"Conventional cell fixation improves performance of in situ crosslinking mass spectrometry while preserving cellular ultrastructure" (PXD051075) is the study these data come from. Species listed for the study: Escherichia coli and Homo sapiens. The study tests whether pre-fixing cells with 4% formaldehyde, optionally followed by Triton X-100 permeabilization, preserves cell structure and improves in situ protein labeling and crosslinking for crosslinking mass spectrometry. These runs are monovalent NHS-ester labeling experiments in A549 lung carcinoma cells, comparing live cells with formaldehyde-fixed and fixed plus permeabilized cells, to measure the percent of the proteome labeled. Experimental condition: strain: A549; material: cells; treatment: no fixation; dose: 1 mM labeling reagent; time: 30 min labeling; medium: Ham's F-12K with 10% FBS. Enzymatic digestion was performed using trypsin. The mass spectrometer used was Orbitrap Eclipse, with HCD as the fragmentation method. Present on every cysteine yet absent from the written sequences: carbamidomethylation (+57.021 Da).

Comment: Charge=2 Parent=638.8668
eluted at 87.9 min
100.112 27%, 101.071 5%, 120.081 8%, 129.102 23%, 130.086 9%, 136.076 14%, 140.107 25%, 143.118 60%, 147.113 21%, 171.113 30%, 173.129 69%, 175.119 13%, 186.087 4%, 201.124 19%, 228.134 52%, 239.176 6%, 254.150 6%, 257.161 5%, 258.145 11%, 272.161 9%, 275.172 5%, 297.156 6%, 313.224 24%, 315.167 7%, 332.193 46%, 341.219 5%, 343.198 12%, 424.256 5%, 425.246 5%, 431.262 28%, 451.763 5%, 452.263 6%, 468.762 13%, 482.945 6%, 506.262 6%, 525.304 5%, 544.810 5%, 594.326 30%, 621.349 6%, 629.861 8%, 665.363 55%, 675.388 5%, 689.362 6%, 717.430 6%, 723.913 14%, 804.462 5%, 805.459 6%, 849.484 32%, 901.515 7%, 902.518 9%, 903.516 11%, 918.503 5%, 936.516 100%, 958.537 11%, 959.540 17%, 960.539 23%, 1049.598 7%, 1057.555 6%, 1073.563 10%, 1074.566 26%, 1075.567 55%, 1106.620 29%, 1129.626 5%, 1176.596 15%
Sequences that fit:
1) GLGLSK(+56.03)AYVGQK: probable
PTMs: propionylation on K6
Molecular formula: C58H97N15O17
Explained intensity: 68%
Bonds covered: 10 of 11
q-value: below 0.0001
From protein: Filamin-A (FLNA, P21333)
Species: Homo sapiens
Stretches of unproven order: G1-L2
Ions assigned: y1 +K at 147.113, y2 +Q at 275.172, y3 +G at 332.193, y4 +V at 431.262, y5 +Y at 594.326, y6 +A at 665.363, y7 +K(+56.03) at 849.484, y7(2+) at 425.246, y8 +S at 936.516, y8(2+) at 468.762, y9 +L at 1049.598, y9(2+) at 525.304, y10 +G at 1106.620, b2 +GL at 171.113, b3 +G at 228.134, b4 +L at 341.219, y1-H2O at 129.102, y1-NH3 at 130.086, y2-H2O at 257.161, y2-NH3 at 258.145, y3-NH3 at 315.167, y8-H2O at 918.503, y10-H2O(2+) at 544.810, a2 at 143.118, a4 at 313.224, precursor-H2O(2+) at 629.861, internal-LS-CO at 173.129, internal-GQ at 186.087, internal-LS at 201.124, internal-SK(+56.03)-H2O at 254.150, internal-SK(+56.03) at 272.161, internal-SK(+56.03)A at 343.198, internal-SK(+56.03)AY at 506.262, imm Q at 101.071, imm Y at 136.076